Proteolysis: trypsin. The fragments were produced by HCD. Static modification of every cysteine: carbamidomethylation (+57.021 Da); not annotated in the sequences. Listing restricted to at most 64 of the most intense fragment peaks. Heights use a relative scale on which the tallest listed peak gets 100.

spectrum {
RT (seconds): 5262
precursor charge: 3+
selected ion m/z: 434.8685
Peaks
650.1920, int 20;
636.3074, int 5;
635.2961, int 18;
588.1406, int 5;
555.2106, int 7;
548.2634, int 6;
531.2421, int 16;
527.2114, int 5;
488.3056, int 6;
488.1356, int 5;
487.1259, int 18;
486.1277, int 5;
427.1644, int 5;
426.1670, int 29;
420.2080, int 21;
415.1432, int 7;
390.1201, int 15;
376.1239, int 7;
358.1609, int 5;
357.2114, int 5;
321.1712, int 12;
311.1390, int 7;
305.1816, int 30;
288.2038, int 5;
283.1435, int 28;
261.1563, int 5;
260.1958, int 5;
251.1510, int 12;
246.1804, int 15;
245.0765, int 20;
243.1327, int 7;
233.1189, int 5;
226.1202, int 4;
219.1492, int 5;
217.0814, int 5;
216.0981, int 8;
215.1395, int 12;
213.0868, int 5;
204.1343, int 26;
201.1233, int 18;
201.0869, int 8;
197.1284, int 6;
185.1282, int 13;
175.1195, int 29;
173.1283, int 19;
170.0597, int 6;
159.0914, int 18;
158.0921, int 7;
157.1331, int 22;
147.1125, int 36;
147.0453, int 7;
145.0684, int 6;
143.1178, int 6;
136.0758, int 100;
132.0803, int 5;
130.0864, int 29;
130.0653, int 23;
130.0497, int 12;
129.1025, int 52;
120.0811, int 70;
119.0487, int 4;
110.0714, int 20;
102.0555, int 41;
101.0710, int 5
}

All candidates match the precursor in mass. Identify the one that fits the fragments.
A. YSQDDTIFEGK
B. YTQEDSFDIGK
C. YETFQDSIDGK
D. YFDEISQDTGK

D, which is YFDEISQDTGK. Matches among the b and y ions: 2 for A, 2 for B, 2 for C and 9 for D.

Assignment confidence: 99%
Peak labels: immonium Q (101.0710); immonium E (102.0555); immonium F (120.0811); y1-18 (129.1025); y1-17 (130.0864); immonium Y (136.0758); y1 (147.1125); internal-IS-28 (173.1283); internal-IS (201.1233); y2 (204.1343); internal-EI-28 (215.1395); internal-SQ (216.0981); internal-DT (217.0814); internal-EI (243.1327); internal-DE (245.0765); a2 (283.1435); y3 (305.1816); b2 (311.1390); internal-DEI (358.1609); y4 (420.2080); b3 (426.1670); a4 (527.2114); y5-17 (531.2421); y5 (548.2634); b4 (555.2106); y6 (635.2961)